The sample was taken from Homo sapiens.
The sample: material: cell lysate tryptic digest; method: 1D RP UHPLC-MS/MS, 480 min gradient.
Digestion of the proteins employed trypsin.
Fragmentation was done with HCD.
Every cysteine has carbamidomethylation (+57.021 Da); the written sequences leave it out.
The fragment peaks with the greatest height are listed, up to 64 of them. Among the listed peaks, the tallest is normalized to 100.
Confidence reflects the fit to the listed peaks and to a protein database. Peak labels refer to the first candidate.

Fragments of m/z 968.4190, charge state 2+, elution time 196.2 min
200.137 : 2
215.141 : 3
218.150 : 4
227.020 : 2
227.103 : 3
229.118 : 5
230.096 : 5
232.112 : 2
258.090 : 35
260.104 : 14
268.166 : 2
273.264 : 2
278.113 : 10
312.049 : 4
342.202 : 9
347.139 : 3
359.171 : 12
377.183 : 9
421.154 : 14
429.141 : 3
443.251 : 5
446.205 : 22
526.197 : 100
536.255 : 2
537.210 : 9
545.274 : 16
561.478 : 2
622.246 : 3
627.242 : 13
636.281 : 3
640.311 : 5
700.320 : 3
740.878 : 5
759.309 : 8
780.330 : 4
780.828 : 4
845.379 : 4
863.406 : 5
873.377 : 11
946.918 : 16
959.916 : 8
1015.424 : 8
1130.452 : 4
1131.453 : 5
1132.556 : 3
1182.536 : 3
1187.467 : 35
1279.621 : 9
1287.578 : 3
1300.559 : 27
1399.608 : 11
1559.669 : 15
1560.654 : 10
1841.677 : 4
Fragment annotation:
mz,ion
1187.467,y10
1300.559,y11
446.205,internal-SVCV
1559.669,y13
260.104,b2-H2O
359.171,b3-H2O
873.377,y15++
1399.608,y12
278.113,b2
537.210,b4
377.183,b3
759.309,y6
1015.424,y8
959.916,prec-NH3++
1131.453,y9 isotope
780.828,y13++ isotope
1130.452,y9
780.330,y13++
218.150,y2
700.320,y12++
636.281,b5
347.139,internal-SVC
622.246,y5
200.137,y2-H2O
Proposed peptide: (+43.01)-FSVCVLGDQQHCDEAK (prob. 99%)
Chemical formula: C79H122N24O29S2; Theoretical neutral mass: 1934.8251 Da; Intensity explained: 44%; Observed mass: 1934.823 Da